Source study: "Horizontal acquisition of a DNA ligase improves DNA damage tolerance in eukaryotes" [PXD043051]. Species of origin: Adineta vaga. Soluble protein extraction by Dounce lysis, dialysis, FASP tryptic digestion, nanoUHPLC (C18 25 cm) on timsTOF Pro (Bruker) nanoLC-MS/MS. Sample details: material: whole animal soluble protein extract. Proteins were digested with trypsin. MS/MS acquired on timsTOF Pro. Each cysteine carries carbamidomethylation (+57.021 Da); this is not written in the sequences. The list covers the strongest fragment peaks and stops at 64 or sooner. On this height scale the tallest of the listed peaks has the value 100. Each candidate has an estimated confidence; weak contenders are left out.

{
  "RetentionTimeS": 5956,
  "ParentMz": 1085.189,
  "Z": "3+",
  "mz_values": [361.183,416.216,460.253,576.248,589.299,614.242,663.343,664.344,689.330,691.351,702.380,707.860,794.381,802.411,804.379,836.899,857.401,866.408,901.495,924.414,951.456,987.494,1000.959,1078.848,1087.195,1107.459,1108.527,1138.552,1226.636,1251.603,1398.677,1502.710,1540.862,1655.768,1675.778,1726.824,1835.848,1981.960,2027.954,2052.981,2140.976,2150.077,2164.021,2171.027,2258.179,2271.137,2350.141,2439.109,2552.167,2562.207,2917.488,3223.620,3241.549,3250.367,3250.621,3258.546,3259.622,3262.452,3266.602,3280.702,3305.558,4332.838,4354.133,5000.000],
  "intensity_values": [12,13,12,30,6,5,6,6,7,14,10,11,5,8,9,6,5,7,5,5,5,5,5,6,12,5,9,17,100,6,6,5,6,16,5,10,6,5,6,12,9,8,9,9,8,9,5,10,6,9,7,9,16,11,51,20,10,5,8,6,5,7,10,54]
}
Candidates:
  MYPSLVNCTTIDLFADWPQDALLEVGER: fairly high
Modifications: only the fixed ones; Elemental formula: C145H221N35O46S2; Calculated mass: 3252.5471 Da; Explained intensity: 31%; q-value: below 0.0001; Observed mass: 3252.545 Da
Peak assignments: y11 1226.636 | b14 1655.768 | b6 691.351 | y3 361.183 | y4 460.253 | b21 2439.109 | b15 1726.824 | y6 702.380 | y20-H2O 2271.137 | y19-NH3 2171.027 | b22 2552.167 | y5 589.299 | b17 2027.954 | y17²⁺ 987.494